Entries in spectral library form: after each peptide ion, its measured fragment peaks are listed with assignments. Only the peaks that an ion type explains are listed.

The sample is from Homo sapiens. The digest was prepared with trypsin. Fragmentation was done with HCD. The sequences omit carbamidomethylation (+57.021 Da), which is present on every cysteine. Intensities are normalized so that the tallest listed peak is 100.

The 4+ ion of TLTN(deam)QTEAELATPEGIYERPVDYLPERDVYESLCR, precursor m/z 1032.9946
101.071|10 (imm. Q)
175.119|7 (y1)
187.144|46 (a2)
215.139|37 (b2)
217.082|8 (int(TN(deam)))
316.186|11 (b3)
345.140|12 (int(TN(deam)Q))
413.203|6 (b4-18)
431.214|10 (b4)
446.188|8 (int(TN(deam)QT))
541.262|11 (b5-18)
559.273|12 (b5)
642.309|11 (b6-18)
660.320|13 (b6)
771.351|12 (b7-18)
789.363|11 (b7)
842.390|9 (b8-18)
850.409|56 (y13(2+))
860.399|10 (b8)
877.096|13 (y21(3+))
952.461|63 (y23(3+))
971.427|8 (b9-18)
986.144|74 (y24(3+))
989.443|7 (b9)
1009.822|100 (y25(3+))
1028.495|27 (prec-18(4+))
1028.746|73 (prec-17(4+))
1028.996|69 (prec-17(4+) iso1)
1047.516|82 (y26(3+))
1075.527|7 (y17-17(2+))
1084.524|12 (b10-18)
1090.531|70 (y27(3+))
1102.526|11 (b10)
1108.538|6 (b20(2+))
1114.210|95 (y28(3+))
1155.552|7 (b11-18)
1156.563|8 (b11-18 iso1)
1157.224|71 (y29(3+))
1190.907|71 (y30(3+))
1227.923|15 (b32(3+))
1233.593|22 (y31(3+))
1271.936|38 (y32(3+))
1305.618|37 (y33(3+))
Est. probability: 95%

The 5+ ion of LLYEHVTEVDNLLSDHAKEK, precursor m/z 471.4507
110.072|10 (imm. H)
129.103|22 (y1-18)
130.087|9 (y1-17)
136.076|11 (imm. Y)
147.114|13 (y1)
173.130|4 (int(VT-28))
183.114|5 (int(VT-18))
199.182|55 (a2)
200.141|4 (int(AK))
201.125|3 (int(VT))
209.104|4 (int(HA))
215.104|3 (int(VD))
227.177|24 (b2)
230.078|7 (int(DN))
237.138|4 (int(HV))
253.095|3 (int(DH))
258.146|7 (y2-18)
276.156|3 (y2)
297.674|8 (y5-18(2+))
306.679|23 (y5(2+))
309.837|4 (y8(3+))
322.117|4 (int(SDH-18))
329.147|3 (int(VDN))
340.128|8 (int(SDH))
355.187|3 (y6-18(2+))
364.193|3 (y6(2+))
366.177|3 (int(EHV))
398.703|24 (y7-18(2+))
404.253|7 (y3)
407.709|92 (y7(2+))
411.165|4 (int(SDHA))
430.173|9 (int(YEH))
453.213|3 (int(LSDH))
455.245|25 (y8-18(2+))
464.252|100 (y8(2+))
475.290|16 (y4)
484.253|9 (b8-18(2+))
493.256|13 (b8(2+))
520.795|12 (y9(2+))
529.248|9 (int(YEHV))
577.817|4 (y10(2+))
600.305|8 (b10(2+))
626.815|10 (y11-17(2+))
656.345|4 (b5)
755.414|11 (b6)
814.410|26 (y7)
856.460|5 (b7)
927.498|3 (y8)
967.488|8 (b8-18)
985.510|16 (b8)
1084.582|10 (b9)
1199.607|17 (b10)
Est. probability: 99%

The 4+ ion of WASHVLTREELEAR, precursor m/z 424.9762
102.055|12 (imm. E)
110.072|42 (imm. H)
112.087|5 (imm. R-17)
158.092|8 (y1-17)
159.091|53 (imm. W)
175.119|31 (y1)
246.156|51 (y2)
278.125|9 (int(ASH-18))
296.136|11 (int(ASH))
375.197|9 (y3)
420.721|11 (prec-17(4+))
451.581|32 (y11(3+))
476.259|5 (b8(2+))
480.590|14 (y12(3+))
488.284|7 (y4)
502.261|29 (y8(2+))
504.270|18 (y13(3+))
558.804|100 (y9(2+))
566.294|11 (prec(3+))
608.338|64 (y10(2+))
676.870|9 (y11(2+))
746.366|4 (y6)
Est. probability: 99%

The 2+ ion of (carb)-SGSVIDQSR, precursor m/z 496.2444
72.081|47 (imm. V)
84.045|8 (imm. Q-17)
86.097|64 (imm. L/I)
101.071|7 (imm. Q)
103.050|7 (a1)
112.087|4 (imm. R-17)
127.050|4 (int(GS-18))
131.045|22 (b1)
145.061|5 (int(GS))
170.056|20 (b2-18)
175.118|20 (y1)
247.104|6 (a3)
257.087|54 (b3-18)
262.151|6 (y2)
275.098|15 (b3)
356.155|18 (b4-18)
390.211|35 (y3)
505.237|56 (y4)
618.320|100 (y5)
717.389|28 (y6)
804.412|5 (y7)
861.444|13 (y8)
Est. probability: 99%